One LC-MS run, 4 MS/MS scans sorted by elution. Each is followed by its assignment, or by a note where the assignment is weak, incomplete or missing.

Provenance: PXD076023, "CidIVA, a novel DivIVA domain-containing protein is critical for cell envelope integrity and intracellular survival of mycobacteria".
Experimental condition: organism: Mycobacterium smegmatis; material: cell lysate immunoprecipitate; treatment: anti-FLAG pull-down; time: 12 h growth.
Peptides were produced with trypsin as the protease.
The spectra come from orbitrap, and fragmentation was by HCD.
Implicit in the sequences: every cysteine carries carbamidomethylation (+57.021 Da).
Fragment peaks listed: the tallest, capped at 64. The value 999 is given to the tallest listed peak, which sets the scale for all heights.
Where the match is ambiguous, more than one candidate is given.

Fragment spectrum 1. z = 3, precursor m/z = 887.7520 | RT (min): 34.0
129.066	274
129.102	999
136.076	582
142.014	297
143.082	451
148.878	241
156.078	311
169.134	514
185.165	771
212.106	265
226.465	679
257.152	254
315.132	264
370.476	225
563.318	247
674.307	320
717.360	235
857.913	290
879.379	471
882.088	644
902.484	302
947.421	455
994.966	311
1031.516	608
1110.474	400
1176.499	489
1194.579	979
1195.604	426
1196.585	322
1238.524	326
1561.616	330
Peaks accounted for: 1194.58 y10, 882.09 prec-NH3^3, 1031.52 y9, 136.08 imm. Y, 947.42 b8, 1110.47 b9, 1238.52 b10, 674.31 b6, 902.48 y8, 857.91 y14^2
Candidates:
#1 SRTEAESWYQTKYEELQQTAGR (0.90)
Intensity explained: 37%
Neutral mass: 2660.234 Da

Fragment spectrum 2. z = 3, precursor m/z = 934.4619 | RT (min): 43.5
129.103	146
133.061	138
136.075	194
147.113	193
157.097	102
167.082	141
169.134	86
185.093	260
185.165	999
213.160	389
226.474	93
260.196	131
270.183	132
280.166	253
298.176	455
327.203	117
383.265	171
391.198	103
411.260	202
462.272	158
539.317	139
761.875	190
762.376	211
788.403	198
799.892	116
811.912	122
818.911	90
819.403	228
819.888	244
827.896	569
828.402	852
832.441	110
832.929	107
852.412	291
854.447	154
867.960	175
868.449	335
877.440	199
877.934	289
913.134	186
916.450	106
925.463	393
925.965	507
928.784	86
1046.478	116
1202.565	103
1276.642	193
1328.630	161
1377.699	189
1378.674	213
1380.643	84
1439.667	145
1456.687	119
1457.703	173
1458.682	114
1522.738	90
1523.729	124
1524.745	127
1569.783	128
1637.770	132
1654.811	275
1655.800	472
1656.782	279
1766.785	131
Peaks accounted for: 925.46 y9-CH4SO, 852.41 y8, 788.40 y8-CH4SO, 913.13 prec-CH4SO^3, 799.89 y17-NH3^2, 1046.48 y10, 1458.68 b15, 928.78 prec-NH3^3
Candidates:
#1 ALGMDEDKLNVSGGAIALGHPFGM(ox)TGAR (0.60)
Neutral mass: 2800.364 Da

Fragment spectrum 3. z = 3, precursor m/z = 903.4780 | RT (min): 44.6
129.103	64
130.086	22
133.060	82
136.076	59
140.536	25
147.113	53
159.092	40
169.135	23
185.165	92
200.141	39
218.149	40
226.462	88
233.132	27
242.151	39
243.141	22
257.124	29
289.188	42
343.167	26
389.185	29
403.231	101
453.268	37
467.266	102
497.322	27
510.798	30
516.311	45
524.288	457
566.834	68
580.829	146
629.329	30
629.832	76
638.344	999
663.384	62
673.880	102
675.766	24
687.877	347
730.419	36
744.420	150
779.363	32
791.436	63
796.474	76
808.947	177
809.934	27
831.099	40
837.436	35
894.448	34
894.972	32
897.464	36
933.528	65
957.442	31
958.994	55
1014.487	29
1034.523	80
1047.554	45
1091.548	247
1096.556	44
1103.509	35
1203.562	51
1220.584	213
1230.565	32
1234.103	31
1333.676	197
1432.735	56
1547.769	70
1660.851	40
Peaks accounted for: -
Candidates: unassigned
Neutral mass: 2707.412 Da

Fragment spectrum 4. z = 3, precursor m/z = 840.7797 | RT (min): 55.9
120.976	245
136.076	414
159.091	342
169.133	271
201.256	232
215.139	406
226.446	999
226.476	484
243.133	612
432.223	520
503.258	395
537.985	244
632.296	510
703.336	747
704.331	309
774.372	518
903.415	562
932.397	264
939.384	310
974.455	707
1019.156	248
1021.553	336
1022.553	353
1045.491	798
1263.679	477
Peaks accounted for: 1045.49 y11, 703.34 y7, 974.46 y10, 243.13 b2, 903.42 y9, 432.22 y4, 774.37 y8, 632.30 y6, 1263.68 b12, 215.14 a2, 503.26 y5, 1022.55 b10 iso1, 1021.55 b10
Candidates:
#1 ELLPVVDTPGIELVAAEAAEAGAER (0.90)
Intensity explained: 61%
Neutral mass: 2519.317 Da